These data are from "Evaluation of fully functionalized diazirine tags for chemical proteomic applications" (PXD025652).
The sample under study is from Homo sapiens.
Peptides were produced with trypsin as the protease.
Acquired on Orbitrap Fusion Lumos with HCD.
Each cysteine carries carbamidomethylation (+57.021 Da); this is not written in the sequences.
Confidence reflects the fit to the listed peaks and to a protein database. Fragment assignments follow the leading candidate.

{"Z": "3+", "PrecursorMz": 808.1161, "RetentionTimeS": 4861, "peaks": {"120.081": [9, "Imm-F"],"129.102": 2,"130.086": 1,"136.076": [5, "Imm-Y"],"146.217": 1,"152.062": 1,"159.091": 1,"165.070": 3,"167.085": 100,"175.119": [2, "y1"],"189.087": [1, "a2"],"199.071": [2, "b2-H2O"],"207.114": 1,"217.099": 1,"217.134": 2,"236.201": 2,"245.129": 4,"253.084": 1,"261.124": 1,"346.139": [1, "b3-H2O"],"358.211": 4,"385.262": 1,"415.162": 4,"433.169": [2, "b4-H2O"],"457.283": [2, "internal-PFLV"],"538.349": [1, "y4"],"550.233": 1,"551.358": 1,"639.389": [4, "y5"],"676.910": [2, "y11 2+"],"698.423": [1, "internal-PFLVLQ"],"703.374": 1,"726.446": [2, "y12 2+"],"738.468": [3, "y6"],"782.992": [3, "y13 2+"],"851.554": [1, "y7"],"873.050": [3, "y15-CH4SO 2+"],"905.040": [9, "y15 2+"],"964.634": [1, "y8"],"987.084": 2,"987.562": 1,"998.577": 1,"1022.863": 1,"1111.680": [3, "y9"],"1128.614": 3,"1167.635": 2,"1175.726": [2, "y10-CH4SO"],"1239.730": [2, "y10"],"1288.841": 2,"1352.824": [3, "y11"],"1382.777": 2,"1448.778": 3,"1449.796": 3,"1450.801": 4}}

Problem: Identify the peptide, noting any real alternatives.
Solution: ESFSYPFLVLQM(ox)LLVTHILR [0.90]

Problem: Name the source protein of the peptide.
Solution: Protein C-mannosyl-transferase DPY19L1 (DPY19L1, Q2PZI1), residues 213 to 232.

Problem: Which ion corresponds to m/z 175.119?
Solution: m/z: 175.119 | Ion: y1 | Description: the last residue (R), charge 1+